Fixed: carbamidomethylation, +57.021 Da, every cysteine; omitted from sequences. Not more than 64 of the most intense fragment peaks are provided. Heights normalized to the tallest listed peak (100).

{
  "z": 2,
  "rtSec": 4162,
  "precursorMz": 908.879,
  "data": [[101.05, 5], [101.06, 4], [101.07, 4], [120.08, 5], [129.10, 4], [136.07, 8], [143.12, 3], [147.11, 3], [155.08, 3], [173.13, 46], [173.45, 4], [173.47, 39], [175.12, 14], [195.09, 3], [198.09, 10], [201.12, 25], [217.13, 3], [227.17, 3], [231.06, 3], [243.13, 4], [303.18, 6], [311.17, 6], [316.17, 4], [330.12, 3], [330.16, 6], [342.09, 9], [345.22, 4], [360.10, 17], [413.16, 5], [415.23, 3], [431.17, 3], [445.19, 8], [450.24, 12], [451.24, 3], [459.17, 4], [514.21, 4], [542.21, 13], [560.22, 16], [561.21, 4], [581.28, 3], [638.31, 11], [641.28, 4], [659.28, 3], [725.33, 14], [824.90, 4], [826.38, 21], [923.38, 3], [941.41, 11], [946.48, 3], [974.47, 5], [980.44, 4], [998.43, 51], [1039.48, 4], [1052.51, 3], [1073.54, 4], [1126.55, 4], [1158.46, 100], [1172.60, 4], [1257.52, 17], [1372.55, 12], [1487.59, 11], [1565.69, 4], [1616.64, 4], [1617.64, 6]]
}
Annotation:
- 175.12: y1 +R
- 303.18: y2 +Q
- 450.24: y3 +F
- 581.28: y4 +M
- 638.31: y5 +G
- 725.33: y6 +S
- 826.38: y7 +T
- 941.41: y8 +D
- 998.43: y9 +G
- 1158.46: y10 +C
- 1257.52: y11 +V
- 1372.55: y12 +D
- 1487.59: y13 +D
- 1616.64: y14 +E
- 201.12: b2 +SL
- 330.16: b3 +E
- 445.19: b4 +D
- 560.22: b5 +D
- 659.28: b6 +V
- 542.21: b5-H2O
- 641.28: b6-H2O
- 173.13: a2
- 231.06: int. DD
- 243.13: int. LE
- 342.09: int. EDD-H2O
- 360.10: int. EDD
- 459.17: int. EDDV
- 101.07: imm(Q)
- 120.08: imm(F)
- 1617.64: y14 iso1
Best candidate: SLEDDVCGDTSGMFQR
Probability: 99%
Runners-up: nothing close
Modifications: only the fixed ones
Calculated mass: 1815.7404 Da
Bond coverage: 14 of 15
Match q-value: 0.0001
Organism: Labeo rohita
Precursor neutral mass: 1815.743 Da
Stretches of unproven order: S1-L2

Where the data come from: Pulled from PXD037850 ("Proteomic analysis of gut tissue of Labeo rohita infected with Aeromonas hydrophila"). Organism: Labeo rohita. Sample conditions: material: intestine tissue; treatment: vehicle (PBS injection); time: 48 hours post infection. Protease for the digest: trypsin. The instrument was Orbitrap Fusion, and the fragmentation method was HCD.